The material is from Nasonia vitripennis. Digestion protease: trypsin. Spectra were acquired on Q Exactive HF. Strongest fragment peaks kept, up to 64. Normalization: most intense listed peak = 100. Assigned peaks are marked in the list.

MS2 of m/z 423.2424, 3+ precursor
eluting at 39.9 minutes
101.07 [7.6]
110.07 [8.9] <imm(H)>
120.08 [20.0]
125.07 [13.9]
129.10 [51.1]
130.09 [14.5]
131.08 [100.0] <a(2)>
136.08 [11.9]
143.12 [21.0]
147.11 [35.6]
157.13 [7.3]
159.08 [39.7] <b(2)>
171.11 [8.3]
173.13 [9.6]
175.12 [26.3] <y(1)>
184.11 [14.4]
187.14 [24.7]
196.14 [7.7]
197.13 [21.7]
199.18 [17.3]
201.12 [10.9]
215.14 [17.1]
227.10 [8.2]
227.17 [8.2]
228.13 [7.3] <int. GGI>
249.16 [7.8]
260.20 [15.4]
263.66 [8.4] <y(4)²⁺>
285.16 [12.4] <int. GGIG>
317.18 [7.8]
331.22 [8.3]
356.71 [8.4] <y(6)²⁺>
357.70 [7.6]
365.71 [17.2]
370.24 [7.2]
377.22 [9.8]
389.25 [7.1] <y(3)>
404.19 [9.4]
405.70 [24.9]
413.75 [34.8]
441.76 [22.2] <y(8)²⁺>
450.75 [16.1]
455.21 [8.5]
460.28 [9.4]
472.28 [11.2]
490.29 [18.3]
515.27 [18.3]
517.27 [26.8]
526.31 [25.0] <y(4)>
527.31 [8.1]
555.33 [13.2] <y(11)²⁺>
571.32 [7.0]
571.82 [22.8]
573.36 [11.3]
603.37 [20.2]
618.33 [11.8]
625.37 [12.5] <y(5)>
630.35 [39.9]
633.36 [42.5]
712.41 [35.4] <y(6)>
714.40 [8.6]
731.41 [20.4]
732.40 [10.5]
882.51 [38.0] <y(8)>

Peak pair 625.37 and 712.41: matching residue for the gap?
The peaks are 87.04 apart, matching serine (S) with residue mass 87.03.

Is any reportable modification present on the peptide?
None.

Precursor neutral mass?
The expression (m/z − 1.00728) × 3 evaluates to 1266.705 Da.

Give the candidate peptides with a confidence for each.
SAGGIGLSVHTIR
Assignment confidence: very strong

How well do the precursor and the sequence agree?
The calculated m/z equals 423.2421; accordingly, the error equals +0.7 ppm.